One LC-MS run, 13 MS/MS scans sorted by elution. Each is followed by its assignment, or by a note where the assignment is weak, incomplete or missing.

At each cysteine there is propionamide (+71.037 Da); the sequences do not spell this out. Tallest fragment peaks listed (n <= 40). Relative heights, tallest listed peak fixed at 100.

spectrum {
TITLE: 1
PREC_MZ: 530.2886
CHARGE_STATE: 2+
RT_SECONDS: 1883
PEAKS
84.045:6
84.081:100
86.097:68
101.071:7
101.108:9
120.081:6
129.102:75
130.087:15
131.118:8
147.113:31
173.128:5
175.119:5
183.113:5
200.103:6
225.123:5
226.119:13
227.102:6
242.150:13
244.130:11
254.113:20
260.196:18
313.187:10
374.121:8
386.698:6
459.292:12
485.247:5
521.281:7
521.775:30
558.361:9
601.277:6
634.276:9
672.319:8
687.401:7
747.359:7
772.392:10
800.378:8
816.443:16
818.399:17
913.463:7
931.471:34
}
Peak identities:
84.045 imm(E-H2O)
84.081 imm(K-NH3)
86.097 imm(L/I)
101.071 imm(Q)
101.108 a1
129.102 y1-H2O
130.087 y1-NH3
147.113 y1
200.103 int AQ
226.119 b2-H2O
227.102 b2-NH3
242.150 int QL
244.130 b2
260.196 y2
313.187 int AQL
374.121 int DEE
459.292 y4
521.281 parent-H2O++
521.775 parent-NH3++
558.361 y5
601.277 b5
672.319 b6
687.401 y6
800.378 b7
816.443 y7
913.463 b8
931.471 y8
First choice: KDEEVAQLK, high, 99%
Cleavages seen: 8 of 8
Measured neutral mass: 1058.563 Da

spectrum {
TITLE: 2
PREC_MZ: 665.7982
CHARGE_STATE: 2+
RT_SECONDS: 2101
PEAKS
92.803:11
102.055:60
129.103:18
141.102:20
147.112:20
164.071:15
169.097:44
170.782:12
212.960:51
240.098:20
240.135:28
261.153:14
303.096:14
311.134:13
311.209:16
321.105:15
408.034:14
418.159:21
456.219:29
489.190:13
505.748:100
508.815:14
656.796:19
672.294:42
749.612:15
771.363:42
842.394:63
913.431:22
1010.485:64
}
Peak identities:
102.055 imm(E)
129.103 y1-H2O
141.102 int PA-CO
147.112 y1
164.071 a1
169.097 int PA
240.135 int PAA
303.096 b2-H2O
321.105 b2
418.159 b3
456.219 y4
489.190 b4
505.748 y10++
656.796 parent-H2O++
672.294 y6
771.363 y7
842.394 y8
913.431 y9
1010.485 y10
First choice: (fo)-YEPAAVSEHGDK, fairly high, 85%
Cleavages seen: 7 of 11
Taxon: Bos taurus
Measured neutral mass: 1329.582 Da

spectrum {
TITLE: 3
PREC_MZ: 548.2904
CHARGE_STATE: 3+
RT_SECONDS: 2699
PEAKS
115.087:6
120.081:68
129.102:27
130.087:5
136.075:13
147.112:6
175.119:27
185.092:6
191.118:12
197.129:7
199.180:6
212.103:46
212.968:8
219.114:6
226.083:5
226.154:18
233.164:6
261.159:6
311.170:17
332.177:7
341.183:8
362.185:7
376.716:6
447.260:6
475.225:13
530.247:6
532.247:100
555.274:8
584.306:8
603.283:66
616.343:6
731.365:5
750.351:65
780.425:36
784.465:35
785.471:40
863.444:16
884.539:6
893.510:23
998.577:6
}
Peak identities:
120.081 imm(F)
175.119 y1
185.092 int PS
191.118 int FA-CO
197.129 int PV
219.114 int FA
226.154 b2
233.164 int IF-CO
261.159 int IF
332.177 b7-H2O++
341.183 b7++
447.260 b9++
475.225 y4
532.247 y5
555.274 int PSSSPV
584.306 b6
603.283 y6
750.351 y7
780.425 b8
863.444 y8
893.510 b9
First choice: PKPSSSPVIFAGGQDR, high, 99%
Cleavages seen: 9 of 15
Taxon: Bos taurus
Measured neutral mass: 1641.849 Da

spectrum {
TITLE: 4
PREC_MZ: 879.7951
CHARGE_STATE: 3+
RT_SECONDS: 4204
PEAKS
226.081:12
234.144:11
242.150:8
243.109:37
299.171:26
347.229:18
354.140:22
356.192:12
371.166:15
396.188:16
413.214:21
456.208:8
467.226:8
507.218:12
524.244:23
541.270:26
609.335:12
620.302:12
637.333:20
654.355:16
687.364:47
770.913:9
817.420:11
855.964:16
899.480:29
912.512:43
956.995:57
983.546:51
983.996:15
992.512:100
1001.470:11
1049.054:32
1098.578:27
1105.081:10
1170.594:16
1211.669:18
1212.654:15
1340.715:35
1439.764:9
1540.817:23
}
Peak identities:
234.144 y2
242.150 int LQ
243.109 int QN
299.171 b3
347.229 y3
356.192 int LQN
371.166 int QNQ
396.188 b4-NH3
413.214 b4
524.244 b5-NH3
541.270 b5
637.333 b6-NH3
654.355 b6
687.364 y6
770.913 y14++
855.964 y16++
899.480 y17++
912.512 y8
956.995 y18++
983.546 y9
983.996 y19-NH3++
992.512 y19++
1049.054 y20++
1098.578 y10
1211.669 y11
1340.715 y12
1439.764 y13
1540.817 y14
First choice: GLQNQIAN(deam)SGLTVELDAPKPQDLSK, high, 99%
Cleavages seen: 17 of 24
Measured neutral mass: 2636.363 Da

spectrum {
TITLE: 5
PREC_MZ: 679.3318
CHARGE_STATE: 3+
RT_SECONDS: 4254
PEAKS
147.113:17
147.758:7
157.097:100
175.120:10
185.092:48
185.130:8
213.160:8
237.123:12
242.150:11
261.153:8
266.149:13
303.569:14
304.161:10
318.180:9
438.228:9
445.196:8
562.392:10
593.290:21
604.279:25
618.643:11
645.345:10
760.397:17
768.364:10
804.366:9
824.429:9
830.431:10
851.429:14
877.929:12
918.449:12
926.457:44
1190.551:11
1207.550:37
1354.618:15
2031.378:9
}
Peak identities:
147.113 y1
157.097 a2
185.092 b2
261.153 y2
318.180 y3
604.279 y11++
877.929 y16++
926.457 y17++
1207.550 y11
1354.618 y12
First choice: SPPSVTLFPPSTEELNGNK, carrying a sodium ion in place of a proton (+21.982 Da) at an undetermined site, low, 40%
Measured neutral mass: 2034.974 Da

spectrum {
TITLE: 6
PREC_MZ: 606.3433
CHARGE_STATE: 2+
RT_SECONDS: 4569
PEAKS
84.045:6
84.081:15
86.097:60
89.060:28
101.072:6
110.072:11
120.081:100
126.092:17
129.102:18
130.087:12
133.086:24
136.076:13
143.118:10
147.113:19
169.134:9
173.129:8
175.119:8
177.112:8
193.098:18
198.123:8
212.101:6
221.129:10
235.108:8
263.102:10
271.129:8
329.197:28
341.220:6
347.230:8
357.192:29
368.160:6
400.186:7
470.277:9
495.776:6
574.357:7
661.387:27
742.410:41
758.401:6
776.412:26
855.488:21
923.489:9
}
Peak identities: none made
First choice: no confident match
Measured neutral mass: 1210.672 Da

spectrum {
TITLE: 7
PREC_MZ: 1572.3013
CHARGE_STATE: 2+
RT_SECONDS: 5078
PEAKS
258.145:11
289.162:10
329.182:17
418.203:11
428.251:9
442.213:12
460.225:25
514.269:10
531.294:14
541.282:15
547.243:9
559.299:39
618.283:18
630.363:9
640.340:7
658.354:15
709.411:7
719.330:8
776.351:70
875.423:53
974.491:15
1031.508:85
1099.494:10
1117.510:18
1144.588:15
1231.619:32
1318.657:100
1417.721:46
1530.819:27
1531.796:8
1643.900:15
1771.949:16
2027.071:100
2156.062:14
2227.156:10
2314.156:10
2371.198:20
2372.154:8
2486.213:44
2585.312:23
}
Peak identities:
258.145 b3
289.162 y2
329.182 b4
418.203 y3
442.213 b5-H2O
460.225 b5
531.294 a6
541.282 b6-H2O
547.243 y4
559.299 b6
618.283 y5
630.363 a7
640.340 b7-H2O
658.354 b7
719.330 y6
776.351 y7
875.423 y8
974.491 y9
1031.508 y10
1099.494 b12-H2O
1117.510 b12
1144.588 y11
1231.619 y12
1318.657 y13
1417.721 y14
1530.819 y15
1643.900 y16
1771.949 y17
2027.071 y20
2227.156 y22
2314.156 y23
2371.198 y24
2486.213 y25
2585.312 y26
First choice: SGLAMVVN(deam)GSAEPSAQLLVSSIGVVGTAEENR, fairly high, 90%
Cleavages seen: 25 of 31
Measured neutral mass: 3142.588 Da

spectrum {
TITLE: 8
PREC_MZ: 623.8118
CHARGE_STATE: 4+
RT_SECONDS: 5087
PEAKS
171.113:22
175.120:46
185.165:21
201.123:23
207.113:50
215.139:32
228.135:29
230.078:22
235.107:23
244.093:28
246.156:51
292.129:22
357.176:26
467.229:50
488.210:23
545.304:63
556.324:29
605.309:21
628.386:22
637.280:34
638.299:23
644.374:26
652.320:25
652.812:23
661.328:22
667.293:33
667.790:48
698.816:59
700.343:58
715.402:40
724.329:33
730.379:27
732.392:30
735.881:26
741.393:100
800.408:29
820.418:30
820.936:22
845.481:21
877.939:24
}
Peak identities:
175.120 y1
244.093 b2
357.176 b3
488.210 b4
545.304 y4
644.374 y5
715.402 y6
735.881 y12++
800.408 y13++
First choice: NELMYQLEQDRDLQAVLQER selected as M+1, fairly high, 90%
Cleavages seen: 9 of 19
Taxon: Bos taurus
Measured neutral mass: 2491.218 Da (M+1 peak)

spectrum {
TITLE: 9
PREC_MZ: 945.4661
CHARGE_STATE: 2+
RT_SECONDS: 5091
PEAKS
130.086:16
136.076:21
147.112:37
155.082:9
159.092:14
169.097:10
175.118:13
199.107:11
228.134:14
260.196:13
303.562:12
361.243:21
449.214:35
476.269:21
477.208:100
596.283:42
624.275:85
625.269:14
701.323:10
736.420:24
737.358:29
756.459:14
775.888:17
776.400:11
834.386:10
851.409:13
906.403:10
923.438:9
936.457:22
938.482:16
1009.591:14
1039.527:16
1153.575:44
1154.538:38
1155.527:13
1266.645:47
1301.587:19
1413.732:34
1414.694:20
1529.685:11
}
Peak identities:
130.086 y1-NH3
147.112 y1
228.134 int LN
260.196 y2
361.243 y3
449.214 a4
476.269 y4
477.208 b4
596.283 a5
624.275 b5
736.420 y6
737.358 b6
775.888 y13++
851.409 b7
936.457 parent-H2O++
938.482 y8
1039.527 y9
1153.575 y10
1266.645 y11
1301.587 b11
1413.732 y12
1529.685 b13
First choice: LN(-nh3)EHFLNTSDFLDTIK, low, 50%
Measured neutral mass: 1888.918 Da

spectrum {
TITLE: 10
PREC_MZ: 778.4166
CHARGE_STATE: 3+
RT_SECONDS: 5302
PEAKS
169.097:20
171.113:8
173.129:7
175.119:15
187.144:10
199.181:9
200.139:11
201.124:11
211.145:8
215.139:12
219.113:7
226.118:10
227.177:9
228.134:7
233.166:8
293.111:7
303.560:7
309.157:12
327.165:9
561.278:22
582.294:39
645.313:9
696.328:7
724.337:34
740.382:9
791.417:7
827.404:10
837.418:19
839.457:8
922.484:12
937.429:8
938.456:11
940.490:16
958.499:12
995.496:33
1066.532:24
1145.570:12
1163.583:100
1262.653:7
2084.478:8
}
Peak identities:
169.097 int PA
173.129 a2
175.119 y1
187.144 int LT-CO
199.181 int LL-CO
201.124 b2
215.139 int LT
226.118 int PAG
227.177 int LL
327.165 int PAGT
561.278 y4
582.294 y10++
724.337 y5
740.382 b7-H2O
827.404 b8-H2O
837.418 y6
938.456 y7
940.490 b9-H2O
958.499 b9
995.496 y8
1066.532 y9
1145.570 y10-H2O
1163.583 y10
1262.653 y11
First choice: LSLTLDDSLLVPAGTLYGWE(me)R, fairly high, 85%
Cleavages seen: 11 of 20
Taxon: Bos taurus
Measured neutral mass: 2332.228 Da

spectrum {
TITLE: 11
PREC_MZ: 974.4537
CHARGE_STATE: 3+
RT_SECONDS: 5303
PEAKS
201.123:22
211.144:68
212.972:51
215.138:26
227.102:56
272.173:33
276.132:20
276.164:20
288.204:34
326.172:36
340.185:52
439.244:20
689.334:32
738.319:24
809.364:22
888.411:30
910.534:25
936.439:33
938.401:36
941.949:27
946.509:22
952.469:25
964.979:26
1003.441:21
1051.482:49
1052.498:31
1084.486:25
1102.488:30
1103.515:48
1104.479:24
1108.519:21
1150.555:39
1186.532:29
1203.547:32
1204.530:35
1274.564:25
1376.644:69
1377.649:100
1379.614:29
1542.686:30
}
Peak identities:
211.144 b2-NH3
326.172 int PEV
340.185 int PLE
738.319 y6
809.364 y7
938.401 y8
1051.482 y9
1084.486 b9-H2O
1102.488 b9
1150.555 y10
1203.547 b10
1376.644 y12
1377.649 y12 iso1
1542.686 b13
First choice: KVYM(ox)DYNATTPLEPEVIEAMTEAMR selected as M+3, medium, 70%; or KVYM(ox)DYN(deam)ATTPLEPEVIEAMTEAMR selected as M+2, very low, 15%
A deamidated peptide is hard to tell from a heavier isotope of the unmodified one.
Taxon: Bos taurus
Measured neutral mass: 2920.339 Da (M+3 peak)

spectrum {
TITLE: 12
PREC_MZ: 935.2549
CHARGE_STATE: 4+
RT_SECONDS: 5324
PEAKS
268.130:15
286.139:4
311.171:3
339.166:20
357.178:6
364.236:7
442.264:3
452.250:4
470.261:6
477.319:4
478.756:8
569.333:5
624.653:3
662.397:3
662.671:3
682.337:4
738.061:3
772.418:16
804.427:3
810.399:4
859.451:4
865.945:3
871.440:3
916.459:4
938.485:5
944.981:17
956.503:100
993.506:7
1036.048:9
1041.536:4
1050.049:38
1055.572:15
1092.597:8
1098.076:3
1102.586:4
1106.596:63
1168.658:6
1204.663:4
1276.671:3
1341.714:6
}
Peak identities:
268.130 int PTS-H2O
286.139 int PTS
357.178 int PTSA
364.236 b3
470.261 int PTSAL
477.319 b4
478.756 y9++
662.397 b6
662.671 b18+++
738.061 b20+++
772.418 y7
859.451 y8
865.945 b15++
938.485 y9-H2O
944.981 b17++
956.503 y9
993.506 b18++
1041.536 b19-NH3++
1050.049 b19++
1055.572 y10
1098.076 b20-NH3++
1106.596 b20++
1168.658 y11
1204.663 b11
1341.714 b12
First choice: LLHINATAQLEHPEYTGPLLPTSALVPSPSALEQK selected as M+2, fairly high, 90%
Cleavages seen: 15 of 34
Taxon: Bos taurus
Measured neutral mass: 3736.990 Da (M+2 peak)

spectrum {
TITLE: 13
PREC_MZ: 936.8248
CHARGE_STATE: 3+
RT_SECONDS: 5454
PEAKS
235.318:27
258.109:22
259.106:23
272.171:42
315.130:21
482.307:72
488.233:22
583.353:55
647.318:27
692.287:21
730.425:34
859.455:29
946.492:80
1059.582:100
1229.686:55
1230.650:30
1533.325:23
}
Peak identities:
258.109 int GAE
272.171 y2
315.130 int GAEG
482.307 y4
583.353 y5
730.425 y6
859.455 y7
946.492 y8
1059.582 y9
1229.686 y11
First choice: GM(ox)GSTFIVQGITLGAEGIISEFTPLPR selected as M+1, fairly high, 85%
Cleavages seen: 8 of 26
Taxon: Bos taurus
Measured neutral mass: 2807.453 Da (M+1 peak)

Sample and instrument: The sample comes from Bos taurus. Conditions of this sample: strain: German Holstein; material: kidney cortex and medulla; medium: total mixed ration, 15% crude protein. For digestion, trypsin was used. Spectra from Q Exactive HF.